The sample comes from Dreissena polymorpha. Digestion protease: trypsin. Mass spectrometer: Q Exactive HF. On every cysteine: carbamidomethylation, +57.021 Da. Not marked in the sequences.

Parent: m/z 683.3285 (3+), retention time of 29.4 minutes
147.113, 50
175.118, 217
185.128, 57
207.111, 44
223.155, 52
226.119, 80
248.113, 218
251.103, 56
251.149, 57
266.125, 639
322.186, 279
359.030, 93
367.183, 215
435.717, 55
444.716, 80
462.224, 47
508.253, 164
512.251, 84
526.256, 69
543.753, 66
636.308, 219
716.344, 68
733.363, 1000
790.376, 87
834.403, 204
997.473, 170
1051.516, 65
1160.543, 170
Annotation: 175.118 = y1, 322.186 = y2, 226.119 = y3²⁺, 508.253 = y4, 636.308 = y5, 733.363 = y6, 367.183 = y6²⁺, 834.403 = y7, 997.473 = y8, 1160.543 = y9, 266.125 = b3, 444.716 = b8²⁺, 1051.516 = b9, 526.256 = b9²⁺, 716.344 = y6-NH3, 248.113 = b3-H2O, 435.717 = b8-H2O²⁺, 790.376 = b14-H2O²⁺, 223.155 = HI-CO internal, 251.149 = HI internal
Putative peptide: GAHIKEHDYYTPQGEFR [99%]
Calculated mass: 2046.9548 Da | Precursor error: +4.3 ppm | Matched intensity: 89% | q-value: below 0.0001 | Organism: Dreissena polymorpha | Order not shown by the fragments: G1-H3, I4-D8